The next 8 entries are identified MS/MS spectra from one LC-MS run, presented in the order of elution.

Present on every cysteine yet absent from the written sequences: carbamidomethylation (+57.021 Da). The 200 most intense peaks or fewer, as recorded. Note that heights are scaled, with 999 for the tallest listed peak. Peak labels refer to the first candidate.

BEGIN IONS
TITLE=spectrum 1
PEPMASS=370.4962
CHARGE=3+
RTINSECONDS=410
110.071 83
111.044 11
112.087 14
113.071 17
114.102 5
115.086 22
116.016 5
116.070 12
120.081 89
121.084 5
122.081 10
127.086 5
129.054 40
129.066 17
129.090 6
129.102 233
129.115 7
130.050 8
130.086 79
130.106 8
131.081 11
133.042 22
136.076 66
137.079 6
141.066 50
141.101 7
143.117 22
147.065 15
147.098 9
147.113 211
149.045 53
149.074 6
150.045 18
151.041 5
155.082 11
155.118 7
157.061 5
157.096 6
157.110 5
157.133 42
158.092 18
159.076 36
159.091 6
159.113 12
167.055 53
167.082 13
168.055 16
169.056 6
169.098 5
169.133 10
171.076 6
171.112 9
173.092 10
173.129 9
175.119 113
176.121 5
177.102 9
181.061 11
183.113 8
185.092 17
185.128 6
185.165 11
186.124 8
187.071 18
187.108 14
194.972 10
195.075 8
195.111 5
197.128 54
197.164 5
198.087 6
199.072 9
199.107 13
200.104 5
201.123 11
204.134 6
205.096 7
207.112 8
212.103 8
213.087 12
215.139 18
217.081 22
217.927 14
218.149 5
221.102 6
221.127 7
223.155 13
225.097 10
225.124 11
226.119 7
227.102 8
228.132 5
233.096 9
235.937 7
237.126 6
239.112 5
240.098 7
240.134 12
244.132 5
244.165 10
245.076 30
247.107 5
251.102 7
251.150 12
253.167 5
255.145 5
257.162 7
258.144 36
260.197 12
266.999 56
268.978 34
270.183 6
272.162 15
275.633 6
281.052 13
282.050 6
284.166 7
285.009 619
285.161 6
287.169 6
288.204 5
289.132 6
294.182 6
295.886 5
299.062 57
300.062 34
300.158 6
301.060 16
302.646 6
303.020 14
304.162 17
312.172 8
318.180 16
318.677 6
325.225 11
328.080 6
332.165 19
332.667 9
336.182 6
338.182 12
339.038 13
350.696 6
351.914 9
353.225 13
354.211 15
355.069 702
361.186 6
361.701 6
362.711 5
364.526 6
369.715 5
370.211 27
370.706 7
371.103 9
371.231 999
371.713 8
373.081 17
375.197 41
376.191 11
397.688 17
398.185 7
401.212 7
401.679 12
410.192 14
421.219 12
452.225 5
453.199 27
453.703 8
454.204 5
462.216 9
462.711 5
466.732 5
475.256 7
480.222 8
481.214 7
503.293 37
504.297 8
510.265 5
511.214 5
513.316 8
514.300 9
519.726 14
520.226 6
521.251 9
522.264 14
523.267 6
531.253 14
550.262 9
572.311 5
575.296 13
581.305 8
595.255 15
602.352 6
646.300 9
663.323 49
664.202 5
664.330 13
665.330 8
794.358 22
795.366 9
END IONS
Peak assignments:
175.119	y1
304.162	y2
375.197	y3
503.293	y4
663.323	y5
332.165	y5++
794.358	y6
397.688	y6++
462.216	y7++
519.726	y8++
187.071	b2
157.110	y1-H2O
158.092	y1-NH3
646.300	y5-NH3
453.199	y7-H2O++
511.214	y8-NH3++
159.076	a2
112.087	Imm-R-NH3
129.115	Imm-R
133.042	Imm-C(cam)
176.121	y1 isotope
332.667	y5++ isotope
453.703	y7-H2O++ isotope
454.204	y7-H2O++ 2nd isotope
504.297	y4 isotope
520.226	y8++ isotope
664.330	y5 isotope
665.330	y5 2nd isotope
795.366	y6 isotope
Sequence: ADEMCKAER
Confidence: 0.90

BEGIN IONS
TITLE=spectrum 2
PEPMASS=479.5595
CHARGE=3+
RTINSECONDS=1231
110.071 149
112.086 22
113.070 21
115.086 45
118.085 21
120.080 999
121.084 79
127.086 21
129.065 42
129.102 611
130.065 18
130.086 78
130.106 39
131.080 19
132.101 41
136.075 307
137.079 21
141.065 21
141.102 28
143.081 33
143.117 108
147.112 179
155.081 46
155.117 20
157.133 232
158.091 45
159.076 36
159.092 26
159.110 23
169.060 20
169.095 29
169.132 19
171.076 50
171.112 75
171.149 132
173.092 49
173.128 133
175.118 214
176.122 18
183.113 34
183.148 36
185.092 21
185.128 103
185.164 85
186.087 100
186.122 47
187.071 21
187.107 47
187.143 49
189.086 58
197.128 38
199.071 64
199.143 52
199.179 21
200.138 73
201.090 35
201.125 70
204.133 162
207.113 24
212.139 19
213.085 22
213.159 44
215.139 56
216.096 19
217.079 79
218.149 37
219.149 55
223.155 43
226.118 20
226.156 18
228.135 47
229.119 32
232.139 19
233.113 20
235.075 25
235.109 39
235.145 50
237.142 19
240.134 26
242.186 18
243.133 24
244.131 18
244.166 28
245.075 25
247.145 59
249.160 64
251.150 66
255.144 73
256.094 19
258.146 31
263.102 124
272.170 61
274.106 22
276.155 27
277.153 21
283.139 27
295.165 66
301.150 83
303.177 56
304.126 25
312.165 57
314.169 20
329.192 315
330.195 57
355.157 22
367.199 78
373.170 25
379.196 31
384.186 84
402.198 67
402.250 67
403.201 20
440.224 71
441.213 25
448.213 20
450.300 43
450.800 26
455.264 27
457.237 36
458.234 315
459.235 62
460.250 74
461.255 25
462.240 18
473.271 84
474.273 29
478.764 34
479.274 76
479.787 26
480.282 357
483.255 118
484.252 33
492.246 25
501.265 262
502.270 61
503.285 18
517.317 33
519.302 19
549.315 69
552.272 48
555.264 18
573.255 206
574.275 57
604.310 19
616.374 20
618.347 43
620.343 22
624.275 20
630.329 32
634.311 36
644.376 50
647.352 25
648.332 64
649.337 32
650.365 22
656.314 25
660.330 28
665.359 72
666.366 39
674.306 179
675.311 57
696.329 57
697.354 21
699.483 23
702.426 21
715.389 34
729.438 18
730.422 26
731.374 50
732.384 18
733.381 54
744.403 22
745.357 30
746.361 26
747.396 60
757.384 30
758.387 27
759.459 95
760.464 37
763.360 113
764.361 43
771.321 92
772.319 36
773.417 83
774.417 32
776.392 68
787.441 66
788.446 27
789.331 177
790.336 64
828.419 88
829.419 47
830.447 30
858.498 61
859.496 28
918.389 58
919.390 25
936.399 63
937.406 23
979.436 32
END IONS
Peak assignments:
175.118	y1
272.170	y2
329.192	y3
458.234	y4
573.255	y5
674.306	y6
789.331	y7
936.399	y8
186.122	b2
301.150	b3
402.198	b4
501.265	b5
648.332	b6
763.360	b7
979.436	b9
158.091	y1-NH3
255.144	y2-NH3
312.165	y3-NH3
440.224	y4-H2O
771.321	y7-H2O
918.389	y8-H2O
169.095	b2-NH3
283.139	b3-H2O
384.186	b4-H2O
483.255	b5-H2O
745.357	b7-H2O
473.271	a5
373.170	int GDTV
112.086	Imm-R-NH3
120.080	Imm-F
121.084	Imm-F isotope
176.122	y1 isotope
330.195	y3 isotope
403.201	b4 isotope
459.235	y4 isotope
474.273	a5 isotope
502.270	b5 isotope
649.337	b6 isotope
675.311	y6 isotope
746.361	b7-H2O isotope
764.361	b7 isotope
772.319	y7-H2O isotope
790.336	y7 isotope
919.390	y8-H2O isotope
937.406	y8 isotope
Sequence: KGDTVFDTDEGPR
Confidence: 0.99

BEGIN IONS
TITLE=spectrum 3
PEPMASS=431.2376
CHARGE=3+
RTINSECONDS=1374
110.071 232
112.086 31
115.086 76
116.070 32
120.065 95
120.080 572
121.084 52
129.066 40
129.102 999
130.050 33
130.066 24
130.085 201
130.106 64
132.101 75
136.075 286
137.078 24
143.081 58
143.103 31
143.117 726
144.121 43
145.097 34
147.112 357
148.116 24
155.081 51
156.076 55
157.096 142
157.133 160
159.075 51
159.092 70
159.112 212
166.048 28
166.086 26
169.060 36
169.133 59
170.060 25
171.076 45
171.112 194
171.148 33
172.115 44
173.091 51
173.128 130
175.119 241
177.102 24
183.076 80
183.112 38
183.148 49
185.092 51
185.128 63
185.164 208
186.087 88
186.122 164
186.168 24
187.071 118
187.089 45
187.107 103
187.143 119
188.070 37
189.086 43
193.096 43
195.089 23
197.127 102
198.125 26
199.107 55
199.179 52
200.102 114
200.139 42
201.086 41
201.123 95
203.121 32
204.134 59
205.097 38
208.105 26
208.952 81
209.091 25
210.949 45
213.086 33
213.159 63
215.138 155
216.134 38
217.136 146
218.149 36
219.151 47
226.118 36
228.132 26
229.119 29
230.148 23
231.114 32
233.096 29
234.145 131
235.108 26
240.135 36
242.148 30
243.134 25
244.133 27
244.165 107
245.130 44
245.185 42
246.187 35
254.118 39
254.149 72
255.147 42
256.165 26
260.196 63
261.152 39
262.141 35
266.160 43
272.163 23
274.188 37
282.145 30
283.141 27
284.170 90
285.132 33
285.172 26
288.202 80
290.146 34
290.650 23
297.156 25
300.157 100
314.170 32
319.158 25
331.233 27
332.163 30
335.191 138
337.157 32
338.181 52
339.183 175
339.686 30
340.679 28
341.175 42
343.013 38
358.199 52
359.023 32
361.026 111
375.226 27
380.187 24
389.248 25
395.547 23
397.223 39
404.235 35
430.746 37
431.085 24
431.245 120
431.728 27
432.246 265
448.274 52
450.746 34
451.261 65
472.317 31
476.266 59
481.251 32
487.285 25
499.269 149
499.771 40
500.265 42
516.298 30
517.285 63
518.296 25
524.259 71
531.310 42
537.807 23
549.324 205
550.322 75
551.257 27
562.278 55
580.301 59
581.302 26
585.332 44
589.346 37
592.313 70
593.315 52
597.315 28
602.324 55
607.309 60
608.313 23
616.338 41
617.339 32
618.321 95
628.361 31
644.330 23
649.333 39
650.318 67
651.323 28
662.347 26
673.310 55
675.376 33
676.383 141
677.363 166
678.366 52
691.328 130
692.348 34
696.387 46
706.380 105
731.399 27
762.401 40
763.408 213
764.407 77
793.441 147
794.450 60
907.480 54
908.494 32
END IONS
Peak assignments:
147.112	y1
234.145	y2
335.191	y3
448.274	y4
549.324	y5
696.387	y6
793.441	y7
397.223	y7++
907.480	y8
518.296	y9++
200.102	b2
499.269	b5
129.102	y1-H2O
130.085	y1-NH3
216.134	y2-H2O
159.092	y3-H2O++
531.310	y5-H2O
266.160	y5-H2O++
537.807	y10-H2O++
602.324	y11-NH3++
183.076	b2-NH3
481.251	b5-H2O
290.146	b6-NH3++
120.080	Imm-F
121.084	Imm-F isotope
148.116	y1 isotope
290.650	b6-NH3++ isotope
794.450	y7 isotope
Sequence: AQGKNPFTLTSK
Confidence: 0.99

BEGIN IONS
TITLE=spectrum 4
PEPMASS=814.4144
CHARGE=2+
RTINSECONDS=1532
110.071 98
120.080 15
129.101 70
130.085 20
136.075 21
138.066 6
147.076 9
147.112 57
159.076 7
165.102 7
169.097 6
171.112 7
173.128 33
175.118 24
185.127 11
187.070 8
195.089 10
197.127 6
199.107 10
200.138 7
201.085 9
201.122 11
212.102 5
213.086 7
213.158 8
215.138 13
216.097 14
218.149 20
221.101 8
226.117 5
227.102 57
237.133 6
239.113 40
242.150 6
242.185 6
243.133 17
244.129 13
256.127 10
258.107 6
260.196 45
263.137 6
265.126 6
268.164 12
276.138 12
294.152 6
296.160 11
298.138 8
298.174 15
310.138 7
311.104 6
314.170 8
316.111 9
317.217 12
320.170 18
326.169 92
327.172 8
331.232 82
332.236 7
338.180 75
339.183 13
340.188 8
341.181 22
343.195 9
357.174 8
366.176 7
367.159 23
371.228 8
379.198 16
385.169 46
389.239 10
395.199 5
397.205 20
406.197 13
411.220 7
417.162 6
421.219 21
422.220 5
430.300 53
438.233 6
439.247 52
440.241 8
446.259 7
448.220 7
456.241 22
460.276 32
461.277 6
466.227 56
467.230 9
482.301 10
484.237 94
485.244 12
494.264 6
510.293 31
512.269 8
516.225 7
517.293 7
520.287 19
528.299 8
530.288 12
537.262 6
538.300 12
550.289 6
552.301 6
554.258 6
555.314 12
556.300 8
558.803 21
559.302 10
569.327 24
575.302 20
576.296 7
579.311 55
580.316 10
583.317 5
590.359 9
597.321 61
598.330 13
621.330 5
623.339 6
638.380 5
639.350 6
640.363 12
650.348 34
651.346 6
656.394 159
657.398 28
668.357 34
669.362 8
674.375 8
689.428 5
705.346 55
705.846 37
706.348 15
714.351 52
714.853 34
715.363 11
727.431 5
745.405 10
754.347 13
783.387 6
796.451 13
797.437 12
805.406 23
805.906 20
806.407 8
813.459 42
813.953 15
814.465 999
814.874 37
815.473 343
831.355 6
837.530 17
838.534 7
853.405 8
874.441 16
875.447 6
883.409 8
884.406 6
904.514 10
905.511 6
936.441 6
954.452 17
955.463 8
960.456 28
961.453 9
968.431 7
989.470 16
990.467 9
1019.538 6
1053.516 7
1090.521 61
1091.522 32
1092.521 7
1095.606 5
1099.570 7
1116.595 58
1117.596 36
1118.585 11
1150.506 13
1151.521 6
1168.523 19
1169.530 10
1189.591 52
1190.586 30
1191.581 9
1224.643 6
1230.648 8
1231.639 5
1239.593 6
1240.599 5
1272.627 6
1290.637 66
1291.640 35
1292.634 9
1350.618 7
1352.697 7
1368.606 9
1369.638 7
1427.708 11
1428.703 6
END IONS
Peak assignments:
147.112	y1
260.196	y2
389.239	y3
460.276	y4
575.302	y5
674.375	y6
745.405	y7
874.441	y8
989.470	y9
1090.521	y10
1189.591	y11
1290.637	y12
1427.708	y13
714.351	y13++
201.122	b2
338.180	b3
538.300	b5
639.350	b6
883.409	b8
954.452	b9
1053.516	b10
1239.593	b12
1368.606	b13
129.101	y1-H2O
130.085	y1-NH3
242.185	y2-H2O
371.228	y3-H2O
1272.627	y12-H2O
705.346	y13-H2O++
320.170	b3-H2O
421.219	b4-H2O
520.287	b5-H2O
621.330	b6-H2O
936.441	b9-H2O
1350.618	b13-H2O
173.128	a2
805.406	precursor-H2O++
296.160	int AEL-H2O
314.170	int AEL
316.111	int DEA
357.174	int AVDA
417.162	int TDEA
110.071	Imm-H
339.183	b3 isotope
422.220	b4-H2O isotope
461.277	y4 isotope
705.846	y13-H2O++ isotope
706.348	y13-H2O++ 2nd isotope
714.853	y13++ isotope
805.906	precursor-H2O++ isotope
806.407	precursor-H2O++ 2nd isotope
875.447	y8 isotope
884.406	b8 isotope
955.463	b9 isotope
990.467	y9 isotope
1091.522	y10 isotope
1092.521	y10 2nd isotope
1190.586	y11 isotope
1191.581	y11 2nd isotope
1240.599	b12 isotope
1291.640	y12 isotope
1292.634	y12 2nd isotope
1428.703	y13 isotope
Sequence: TVHTVTDEAVDAELK
Confidence: 0.99

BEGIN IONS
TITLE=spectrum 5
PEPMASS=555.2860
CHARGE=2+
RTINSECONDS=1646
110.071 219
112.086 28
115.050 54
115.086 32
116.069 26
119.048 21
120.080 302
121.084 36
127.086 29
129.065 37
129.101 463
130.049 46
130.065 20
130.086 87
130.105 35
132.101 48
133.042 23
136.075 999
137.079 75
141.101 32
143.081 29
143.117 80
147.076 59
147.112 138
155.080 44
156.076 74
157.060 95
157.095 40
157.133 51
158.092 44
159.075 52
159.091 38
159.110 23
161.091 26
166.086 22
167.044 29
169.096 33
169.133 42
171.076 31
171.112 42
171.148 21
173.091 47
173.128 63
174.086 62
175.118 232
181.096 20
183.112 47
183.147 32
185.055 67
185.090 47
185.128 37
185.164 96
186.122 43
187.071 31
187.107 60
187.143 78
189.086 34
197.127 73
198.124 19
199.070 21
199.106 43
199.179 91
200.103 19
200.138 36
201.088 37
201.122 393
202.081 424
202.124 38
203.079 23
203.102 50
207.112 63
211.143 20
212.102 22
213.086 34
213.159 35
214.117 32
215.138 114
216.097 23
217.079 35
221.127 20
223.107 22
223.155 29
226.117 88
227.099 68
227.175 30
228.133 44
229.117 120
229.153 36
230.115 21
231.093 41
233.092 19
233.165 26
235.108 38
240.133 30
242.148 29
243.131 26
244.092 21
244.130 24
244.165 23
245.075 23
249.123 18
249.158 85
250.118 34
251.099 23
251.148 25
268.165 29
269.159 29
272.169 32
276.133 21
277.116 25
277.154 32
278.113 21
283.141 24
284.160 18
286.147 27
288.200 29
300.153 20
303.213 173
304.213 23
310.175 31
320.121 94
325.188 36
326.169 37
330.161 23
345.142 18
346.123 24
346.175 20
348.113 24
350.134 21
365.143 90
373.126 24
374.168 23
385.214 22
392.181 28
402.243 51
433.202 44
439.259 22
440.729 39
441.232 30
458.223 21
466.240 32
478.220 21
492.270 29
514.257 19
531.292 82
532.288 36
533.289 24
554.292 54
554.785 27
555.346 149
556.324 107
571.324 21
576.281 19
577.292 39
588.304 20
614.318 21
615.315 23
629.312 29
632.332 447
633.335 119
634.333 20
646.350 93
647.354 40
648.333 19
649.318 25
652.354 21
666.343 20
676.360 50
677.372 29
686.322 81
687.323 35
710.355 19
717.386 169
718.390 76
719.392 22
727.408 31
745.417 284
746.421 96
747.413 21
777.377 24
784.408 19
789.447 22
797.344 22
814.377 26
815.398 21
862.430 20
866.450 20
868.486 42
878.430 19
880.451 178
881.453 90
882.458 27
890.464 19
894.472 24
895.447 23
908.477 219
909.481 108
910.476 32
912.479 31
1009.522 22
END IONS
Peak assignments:
175.118	y1
288.200	y2
402.243	y3
632.332	y5
745.417	y6
908.477	y7
202.081	b2
365.143	b3
158.092	y1-NH3
385.214	y3-NH3
514.257	y4-NH3
614.318	y5-H2O
727.408	y6-H2O
890.464	y7-H2O
185.055	b2-NH3
348.113	b3-NH3
174.086	a2
458.223	int LTEN
112.086	Imm-R-NH3
136.075	Imm-Y
137.079	Imm-Y isotope
633.335	y5 isotope
634.333	y5 2nd isotope
746.421	y6 isotope
909.481	y7 isotope
Sequence: SNYLTENLR
Confidence: 0.99

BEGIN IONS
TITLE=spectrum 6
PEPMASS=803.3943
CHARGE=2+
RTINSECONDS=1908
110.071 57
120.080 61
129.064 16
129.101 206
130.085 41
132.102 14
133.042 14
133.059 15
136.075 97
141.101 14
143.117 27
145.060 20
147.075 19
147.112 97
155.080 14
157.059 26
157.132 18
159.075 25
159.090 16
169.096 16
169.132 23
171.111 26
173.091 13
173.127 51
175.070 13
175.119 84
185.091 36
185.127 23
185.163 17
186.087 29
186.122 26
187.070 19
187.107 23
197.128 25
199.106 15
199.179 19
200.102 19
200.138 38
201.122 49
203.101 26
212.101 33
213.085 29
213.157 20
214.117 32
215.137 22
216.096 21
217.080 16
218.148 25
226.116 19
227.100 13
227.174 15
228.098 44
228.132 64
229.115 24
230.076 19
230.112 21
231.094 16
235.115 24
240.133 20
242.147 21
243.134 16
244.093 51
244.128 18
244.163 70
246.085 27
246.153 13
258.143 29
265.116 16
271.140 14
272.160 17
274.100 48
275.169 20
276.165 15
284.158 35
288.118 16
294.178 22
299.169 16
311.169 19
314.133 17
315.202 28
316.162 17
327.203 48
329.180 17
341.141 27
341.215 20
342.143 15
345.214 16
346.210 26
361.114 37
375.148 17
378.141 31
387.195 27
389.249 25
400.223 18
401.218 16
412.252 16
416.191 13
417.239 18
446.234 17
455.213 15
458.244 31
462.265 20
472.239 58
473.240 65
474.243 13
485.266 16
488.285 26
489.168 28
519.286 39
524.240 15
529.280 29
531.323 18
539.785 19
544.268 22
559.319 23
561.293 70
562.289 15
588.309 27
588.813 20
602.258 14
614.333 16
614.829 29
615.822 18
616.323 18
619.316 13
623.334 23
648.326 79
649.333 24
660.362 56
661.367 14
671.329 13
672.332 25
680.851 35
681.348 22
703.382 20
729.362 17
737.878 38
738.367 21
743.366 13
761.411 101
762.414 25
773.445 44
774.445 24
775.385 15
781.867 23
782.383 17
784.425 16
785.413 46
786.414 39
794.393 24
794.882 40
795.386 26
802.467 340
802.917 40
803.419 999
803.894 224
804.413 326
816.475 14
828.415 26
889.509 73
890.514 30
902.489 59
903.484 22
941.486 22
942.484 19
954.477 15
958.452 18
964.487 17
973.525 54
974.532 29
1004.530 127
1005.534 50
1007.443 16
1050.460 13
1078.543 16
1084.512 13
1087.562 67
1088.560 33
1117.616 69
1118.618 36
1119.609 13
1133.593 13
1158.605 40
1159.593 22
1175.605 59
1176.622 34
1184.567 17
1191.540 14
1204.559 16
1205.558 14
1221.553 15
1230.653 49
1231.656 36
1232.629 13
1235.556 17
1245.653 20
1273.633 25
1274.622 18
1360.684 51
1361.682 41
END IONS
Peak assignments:
175.119	y1
276.165	y2
389.249	y3
561.293	y5
660.362	y6
773.445	y7
902.489	y8
973.525	y9
1087.562	y10
1158.605	y11
1273.633	y12
1360.684	y13
175.070	b2
544.268	y5-NH3
672.332	y13-NH3++
157.059	b2-H2O
228.098	b3-H2O
147.075	a2
794.393	precursor-H2O++
794.882	precursor-NH3++
661.367	y6 isotope
774.445	y7 isotope
795.386	precursor-NH3++ isotope
903.484	y8 isotope
974.532	y9 isotope
1088.560	y10 isotope
1361.682	y13 isotope
Sequence: SSASDANAELVGDITR
Confidence: 0.99

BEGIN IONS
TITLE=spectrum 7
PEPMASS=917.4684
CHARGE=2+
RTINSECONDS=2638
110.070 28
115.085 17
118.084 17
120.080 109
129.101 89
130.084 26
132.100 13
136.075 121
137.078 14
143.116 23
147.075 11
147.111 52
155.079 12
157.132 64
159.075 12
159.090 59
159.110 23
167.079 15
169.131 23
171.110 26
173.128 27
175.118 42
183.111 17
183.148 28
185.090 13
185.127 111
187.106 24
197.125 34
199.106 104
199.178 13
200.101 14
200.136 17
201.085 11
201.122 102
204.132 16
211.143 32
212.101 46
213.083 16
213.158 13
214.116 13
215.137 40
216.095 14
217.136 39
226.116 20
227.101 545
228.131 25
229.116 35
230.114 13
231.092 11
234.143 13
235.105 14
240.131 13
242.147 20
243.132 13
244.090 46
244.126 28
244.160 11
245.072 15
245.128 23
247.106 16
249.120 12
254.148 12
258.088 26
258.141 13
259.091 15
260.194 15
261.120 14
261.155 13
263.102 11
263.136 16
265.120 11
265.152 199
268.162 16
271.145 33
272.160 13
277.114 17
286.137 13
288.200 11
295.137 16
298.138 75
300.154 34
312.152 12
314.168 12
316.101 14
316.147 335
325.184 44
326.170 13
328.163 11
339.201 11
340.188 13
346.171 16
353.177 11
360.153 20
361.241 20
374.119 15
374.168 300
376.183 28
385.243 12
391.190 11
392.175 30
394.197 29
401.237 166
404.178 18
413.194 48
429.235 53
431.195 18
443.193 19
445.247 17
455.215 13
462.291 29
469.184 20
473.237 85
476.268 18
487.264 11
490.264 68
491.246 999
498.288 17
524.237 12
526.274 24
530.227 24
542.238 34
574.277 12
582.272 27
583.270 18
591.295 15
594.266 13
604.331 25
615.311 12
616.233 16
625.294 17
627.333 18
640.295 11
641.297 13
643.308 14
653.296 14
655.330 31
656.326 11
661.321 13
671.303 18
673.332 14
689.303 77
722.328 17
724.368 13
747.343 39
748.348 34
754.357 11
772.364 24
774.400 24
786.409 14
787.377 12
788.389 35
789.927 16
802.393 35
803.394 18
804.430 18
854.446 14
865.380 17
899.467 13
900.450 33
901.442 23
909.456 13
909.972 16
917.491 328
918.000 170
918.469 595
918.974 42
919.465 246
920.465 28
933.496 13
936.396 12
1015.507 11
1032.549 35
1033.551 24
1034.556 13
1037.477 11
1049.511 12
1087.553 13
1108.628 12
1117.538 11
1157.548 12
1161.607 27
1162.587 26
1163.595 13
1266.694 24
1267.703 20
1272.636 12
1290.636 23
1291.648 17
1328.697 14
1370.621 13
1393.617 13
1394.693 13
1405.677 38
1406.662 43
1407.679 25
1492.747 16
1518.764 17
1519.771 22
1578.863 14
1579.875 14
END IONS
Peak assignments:
147.111	y1
260.194	y2
361.241	y3
462.291	y4
804.430	y7
1032.549	y9
1161.607	y10
1290.636	y11
1405.677	y12
1518.764	y13
185.127	b2
673.332	b6
129.101	y1-H2O
130.084	y1-NH3
901.442	y8-H2O
1015.507	y9-NH3
1272.636	y11-H2O
526.274	b5-H2O
157.132	a2
1033.551	y9 isotope
1034.556	y9 2nd isotope
1291.648	y11 isotope
1519.771	y13 isotope
Sequence: ALMLDEELDENVTTIK
Confidence: 0.90

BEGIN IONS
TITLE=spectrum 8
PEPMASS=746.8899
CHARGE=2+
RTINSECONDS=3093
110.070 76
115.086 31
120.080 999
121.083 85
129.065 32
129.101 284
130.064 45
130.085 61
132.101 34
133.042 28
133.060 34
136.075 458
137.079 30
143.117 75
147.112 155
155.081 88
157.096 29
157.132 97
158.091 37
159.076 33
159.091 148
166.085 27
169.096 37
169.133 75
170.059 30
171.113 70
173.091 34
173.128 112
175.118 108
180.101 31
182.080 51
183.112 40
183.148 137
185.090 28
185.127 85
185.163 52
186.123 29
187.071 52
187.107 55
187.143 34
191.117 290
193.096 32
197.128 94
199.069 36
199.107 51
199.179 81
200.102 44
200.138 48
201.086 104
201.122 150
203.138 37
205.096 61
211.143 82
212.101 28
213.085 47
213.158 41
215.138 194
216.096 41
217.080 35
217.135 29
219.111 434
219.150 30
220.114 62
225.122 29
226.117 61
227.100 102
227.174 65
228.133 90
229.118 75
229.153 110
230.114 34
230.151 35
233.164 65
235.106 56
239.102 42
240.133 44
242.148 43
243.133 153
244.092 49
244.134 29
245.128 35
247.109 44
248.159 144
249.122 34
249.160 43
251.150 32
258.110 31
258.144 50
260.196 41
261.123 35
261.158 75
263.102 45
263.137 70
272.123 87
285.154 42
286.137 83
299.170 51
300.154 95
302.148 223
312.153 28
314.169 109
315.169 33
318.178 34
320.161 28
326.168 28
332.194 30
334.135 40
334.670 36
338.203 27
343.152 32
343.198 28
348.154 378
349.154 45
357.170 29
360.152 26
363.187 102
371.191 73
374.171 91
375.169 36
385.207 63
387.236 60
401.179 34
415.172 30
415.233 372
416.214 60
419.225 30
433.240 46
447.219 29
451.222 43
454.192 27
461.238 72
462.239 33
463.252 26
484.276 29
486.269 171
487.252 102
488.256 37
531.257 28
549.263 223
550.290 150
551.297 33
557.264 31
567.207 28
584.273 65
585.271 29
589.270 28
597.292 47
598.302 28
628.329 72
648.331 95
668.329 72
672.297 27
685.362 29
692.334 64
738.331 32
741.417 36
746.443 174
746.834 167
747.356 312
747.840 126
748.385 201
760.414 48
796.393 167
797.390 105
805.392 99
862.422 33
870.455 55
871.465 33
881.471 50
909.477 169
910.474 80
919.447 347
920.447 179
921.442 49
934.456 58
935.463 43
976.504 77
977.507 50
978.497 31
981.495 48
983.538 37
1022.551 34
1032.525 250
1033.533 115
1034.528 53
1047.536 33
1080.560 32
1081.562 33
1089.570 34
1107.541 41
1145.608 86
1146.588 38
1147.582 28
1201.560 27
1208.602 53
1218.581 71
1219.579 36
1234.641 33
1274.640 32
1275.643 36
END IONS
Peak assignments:
147.112	y1
248.159	y2
363.187	y3
549.263	y4
648.331	y5
862.422	y7
919.447	y8
1032.525	y9
1145.608	y10
219.111	b2
348.154	b3
461.238	b4
129.101	y1-H2O
130.085	y1-NH3
230.151	y2-H2O
531.257	y4-H2O
451.222	y8-H2O++
191.117	a2
320.161	a3
433.240	a4
272.123	int GDV
286.137	int LGD
314.169	int AEL
371.191	int GDVV
385.207	int LGDV
401.179	int VWD
120.080	Imm-F
159.091	Imm-W
121.083	Imm-F isotope
220.114	b2 isotope
249.160	y2 isotope
462.239	b4 isotope
920.447	y8 isotope
1033.533	y9 isotope
1034.528	y9 2nd isotope
Sequence: FAELLGDVVWDTK
Confidence: 0.99

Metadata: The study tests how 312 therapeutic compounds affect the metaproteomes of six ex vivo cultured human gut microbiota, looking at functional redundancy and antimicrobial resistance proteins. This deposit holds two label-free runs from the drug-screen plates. Experimental condition: organism: human gut metagenome; material: feces (ex vivo cultured gut microbiota). Digest: trypsin. Fragment spectra were generated by HCD and measured on Orbitrap Exploris 480.